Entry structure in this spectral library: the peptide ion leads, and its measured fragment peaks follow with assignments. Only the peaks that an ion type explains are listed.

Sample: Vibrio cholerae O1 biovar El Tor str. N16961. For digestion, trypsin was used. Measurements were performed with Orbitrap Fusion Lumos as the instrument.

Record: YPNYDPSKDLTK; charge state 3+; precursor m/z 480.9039
• 129.103 — 376 [y1-H2O]
• 130.086 — 144 [y1-NH3]
• 136.076 — 999 [imm Y]
• 147.113 — 321 [y1]
• 361.245 — 87 [y3]
• 375.169 — 91 [b3]
• 394.729 — 509 [y7 2+]
• 426.553 — 106 [y11 3+]
• 590.802 — 116 [y10 2+]
• 639.321 — 219 [y11 2+]
• 653.261 — 95 [b5]
• 691.396 — 161 [y6]
• 788.451 — 330 [y7]
• 903.480 — 98 [y8]
ID confidence: firm, 99%

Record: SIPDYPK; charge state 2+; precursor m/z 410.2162
• 129.102 — 338 [y1-H2O]
• 130.087 — 119 [y1-NH3]
• 136.076 — 170 [imm Y]
• 147.113 — 228 [y1]
• 173.129 — 999 [a2]
• 183.113 — 68 [b2-H2O]
• 185.092 — 35 [int PD-CO]
• 201.124 — 148 [b2]
• 213.087 — 201 [int PD]
• 226.155 — 70 [y2-H2O]
• 244.166 — 373 [y2]
• 310.157 — 195 [y5 2+]
• 376.152 — 87 [int PDY]
• 407.231 — 154 [y3]
• 522.260 — 100 [y4]
• 619.309 — 370 [y5]
ID confidence: firm, 99%

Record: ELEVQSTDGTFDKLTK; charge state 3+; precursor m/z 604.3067
• 101.071 — 149 [imm Q]
• 102.055 — 362 [a1]
• 120.081 — 180 [imm F]
• 129.103 — 219 [y1-H2O]
• 130.086 — 109 [y1-NH3]
• 147.113 — 254 [y1]
• 161.092 — 68 [int ST-CO]
• 171.077 — 82 [int ST-H2O]
• 189.087 — 74 [int ST]
• 201.124 — 253 [int EV-CO]
• 211.108 — 187 [int EV-H2O]
• 215.139 — 999 [a2]
• 216.098 — 108 [int QS]
• 225.124 — 506 [b2-H2O]
• 228.134 — 278 [int VQ]
• 229.118 — 100 [int EV]
• 243.134 — 307 [b2]
• 248.161 — 282 [y2]
• 354.166 — 569 [b3-H2O]
• 361.245 — 117 [y3]
• 372.177 — 143 [b3]
• 453.236 — 85 [b4-H2O]
• 455.257 — 220 [y8 2+]
• 489.343 — 216 [y4]
• 512.770 — 211 [y9 2+]
• 554.292 — 69 [y10-H2O 2+]
• 563.295 — 196 [y10 2+]
• 597.803 — 101 [y11-H2O 2+]
• 606.809 — 591 [y11 2+]
• 661.833 — 507 [y12-H2O 2+]
• 662.329 — 993 [y12-NH3 2+]
• 670.838 — 325 [y12 2+]
• 711.368 — 70 [y13-H2O 2+]
• 720.372 — 277 [y13 2+]
• 751.435 — 247 [y6]
• 775.892 — 125 [y14-H2O 2+]
• 784.897 — 173 [y14 2+]
• 909.504 — 447 [y8]
• 1006.519 — 71 [y9-H2O]
• 1024.532 — 479 [y9]
• 1125.579 — 275 [y10]
• 1194.592 — 99 [y11-H2O]
• 1212.609 — 421 [y11]
ID confidence: firm, 99%